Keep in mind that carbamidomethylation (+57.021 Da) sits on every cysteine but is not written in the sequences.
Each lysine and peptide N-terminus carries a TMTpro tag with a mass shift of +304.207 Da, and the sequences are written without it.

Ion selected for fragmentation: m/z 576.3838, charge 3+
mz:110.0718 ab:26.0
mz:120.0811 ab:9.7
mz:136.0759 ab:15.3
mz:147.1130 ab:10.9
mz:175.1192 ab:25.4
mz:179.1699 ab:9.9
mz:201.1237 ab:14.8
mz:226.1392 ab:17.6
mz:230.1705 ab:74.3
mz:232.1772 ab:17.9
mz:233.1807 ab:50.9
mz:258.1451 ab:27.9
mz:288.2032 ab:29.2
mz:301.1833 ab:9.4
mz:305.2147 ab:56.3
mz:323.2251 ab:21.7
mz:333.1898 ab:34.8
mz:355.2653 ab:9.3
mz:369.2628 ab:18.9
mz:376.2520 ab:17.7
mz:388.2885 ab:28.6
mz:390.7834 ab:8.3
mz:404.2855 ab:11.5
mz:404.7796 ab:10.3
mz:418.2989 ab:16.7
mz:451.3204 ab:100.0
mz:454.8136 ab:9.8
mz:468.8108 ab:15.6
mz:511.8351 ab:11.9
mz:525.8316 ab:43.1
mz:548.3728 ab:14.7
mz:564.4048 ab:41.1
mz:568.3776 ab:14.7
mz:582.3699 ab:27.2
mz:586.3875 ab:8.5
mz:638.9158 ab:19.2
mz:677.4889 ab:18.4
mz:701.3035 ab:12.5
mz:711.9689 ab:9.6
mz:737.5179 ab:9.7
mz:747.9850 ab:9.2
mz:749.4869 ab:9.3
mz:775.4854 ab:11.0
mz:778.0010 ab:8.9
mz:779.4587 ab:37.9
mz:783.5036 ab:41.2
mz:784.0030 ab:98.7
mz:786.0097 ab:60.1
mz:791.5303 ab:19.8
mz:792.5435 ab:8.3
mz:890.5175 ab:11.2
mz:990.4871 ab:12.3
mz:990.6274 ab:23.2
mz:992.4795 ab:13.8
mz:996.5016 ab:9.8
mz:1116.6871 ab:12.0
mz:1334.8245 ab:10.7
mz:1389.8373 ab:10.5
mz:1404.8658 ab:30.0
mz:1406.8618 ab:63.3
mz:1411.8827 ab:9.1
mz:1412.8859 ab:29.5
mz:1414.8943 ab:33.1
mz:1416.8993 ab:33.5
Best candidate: KAQNLLK
Reliability: 0.99
Modified residues: only the fixed ones | Intensity explained: 26% | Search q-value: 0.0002 | Protein: Exocyst complex component 7 (EXOC7, Q9UPT5) | Residues: 274-280 | Order taken from the database: none
Matched peaks: 451.32 is y1, 564.40 is y2, 677.49 is y3, 791.53 is y4, 990.63 is y6, 737.52 is b1, 369.26 is b1++, 404.78 is b2++, 468.81 is b3++, 525.83 is b4++, 582.37 is b5++, 638.92 is b6++, 305.21 is tag ion

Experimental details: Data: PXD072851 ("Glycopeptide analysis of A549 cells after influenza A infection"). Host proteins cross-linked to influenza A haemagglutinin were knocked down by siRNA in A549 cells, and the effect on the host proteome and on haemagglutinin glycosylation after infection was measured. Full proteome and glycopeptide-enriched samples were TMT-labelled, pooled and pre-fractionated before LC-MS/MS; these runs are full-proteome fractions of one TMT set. Cells lysed in strong lysis buffer, trypsin digestion, TMT labelling, glycopeptide enrichment with phenylboronic acid beads (glyco proteome), off-line pre-fractionation, nano-LC-MS/MS on Orbitrap (Q Exactive Plus / Exploris 480). Recorded for this sample: organism: Homo sapiens; influenza A virus; strain: A549; material: cells; fraction: F13. Digestion was done with trypsin. Fragmented using HCD.